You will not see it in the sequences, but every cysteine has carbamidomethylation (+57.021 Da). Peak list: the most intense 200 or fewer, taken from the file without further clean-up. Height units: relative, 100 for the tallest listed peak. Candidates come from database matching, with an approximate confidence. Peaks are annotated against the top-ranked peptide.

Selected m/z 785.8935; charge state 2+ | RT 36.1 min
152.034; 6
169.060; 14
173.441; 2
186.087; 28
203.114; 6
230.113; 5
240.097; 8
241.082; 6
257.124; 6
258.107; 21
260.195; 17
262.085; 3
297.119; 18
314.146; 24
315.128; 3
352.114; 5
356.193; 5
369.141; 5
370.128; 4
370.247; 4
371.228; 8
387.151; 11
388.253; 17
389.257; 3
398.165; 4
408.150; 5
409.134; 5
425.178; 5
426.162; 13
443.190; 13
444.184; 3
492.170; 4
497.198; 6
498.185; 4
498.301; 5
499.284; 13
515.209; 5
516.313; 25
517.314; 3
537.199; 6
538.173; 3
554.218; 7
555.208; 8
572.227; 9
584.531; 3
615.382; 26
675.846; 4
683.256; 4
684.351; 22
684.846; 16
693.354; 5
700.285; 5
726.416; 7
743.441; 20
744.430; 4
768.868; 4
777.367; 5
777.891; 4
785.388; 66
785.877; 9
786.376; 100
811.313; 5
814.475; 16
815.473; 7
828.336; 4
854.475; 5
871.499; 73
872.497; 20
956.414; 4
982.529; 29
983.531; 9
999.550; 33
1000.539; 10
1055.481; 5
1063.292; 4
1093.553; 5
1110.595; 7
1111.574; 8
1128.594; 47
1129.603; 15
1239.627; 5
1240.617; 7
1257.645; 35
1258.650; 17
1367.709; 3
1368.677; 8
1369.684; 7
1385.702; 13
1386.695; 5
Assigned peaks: y(2) +LK at 260.195; y(3) +Q at 388.253; y(4) +Q at 516.313; y(5) +V at 615.382; y(6) +Q at 743.441; y(7) +A at 814.475; y(8) +G at 871.499; y(9) +Q at 999.550; y(10) +E at 1128.594; y(11) +E at 1257.645; y(12) +Q at 1385.702; y(12)^2 at 693.354; b(2) +GQ at 186.087; b(3) +Q at 314.146; b(4) +E at 443.190; b(5) +E at 572.227; b(6) +Q at 700.285; b(8) +GA at 828.336; b(9) +Q at 956.414; b(10) +V at 1055.481; y(3)-H2O at 370.247; y(3)-NH3 at 371.228; y(4)-H2O at 498.301; y(4)-NH3 at 499.284; y(6)-NH3 at 726.416; y(8)-NH3 at 854.475; y(9)-NH3 at 982.529; y(10)-H2O at 1110.595; y(10)-NH3 at 1111.574; y(11)-H2O at 1239.627; y(11)-NH3 at 1240.617; y(12)-H2O at 1367.709; y(12)-NH3 at 1368.677; y(12)-H2O^2 at 684.351; b(2)-NH3 at 169.060; b(3)-NH3 at 297.119; b(4)-H2O at 425.178; b(4)-NH3 at 426.162; b(5)-H2O at 554.218; b(5)-NH3 at 555.208; b(6)-NH3 at 683.256; b(8)-NH3 at 811.313; parent-NH3^2 at 777.367; internal QE-CO at 230.113; internal QE-H2O at 240.097; internal QQ at 257.124; internal QE at 258.107; internal EQG at 315.128; internal QVQ at 356.193; internal QEE-H2O at 369.141; internal QEE at 387.151; internal QQEE at 515.209; y(3) 13C at 389.257; y(4) 13C at 517.314; y(7) 13C at 815.473; y(8) 13C at 872.497; y(9)-NH3 13C at 983.531; y(10) 13C at 1129.603; y(11) 13C at 1258.650; y(12)-NH3 13C at 1369.684; y(12) 13C at 1386.695
Assignment: GQQEEQGAQVQQLK (prob. 0.99)
Elemental formula: C64H107N21O25
Calculated monoisotopic mass: 1569.7747 Da
Share of listed intensity explained: 72%
Cleavages seen: 11 of 13
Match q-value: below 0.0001
Observed mass: 1569.772 Da

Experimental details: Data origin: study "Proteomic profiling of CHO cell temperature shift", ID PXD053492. Organism: Cricetulus griseus. Recorded for this sample: strain: CHO-K1 (monoclonal antibody producing); material: cells; medium: SFM-II; treatment: temperature shift to 31 °C. Digestion was done with trypsin. Acquired on Orbitrap Eclipse with HCD.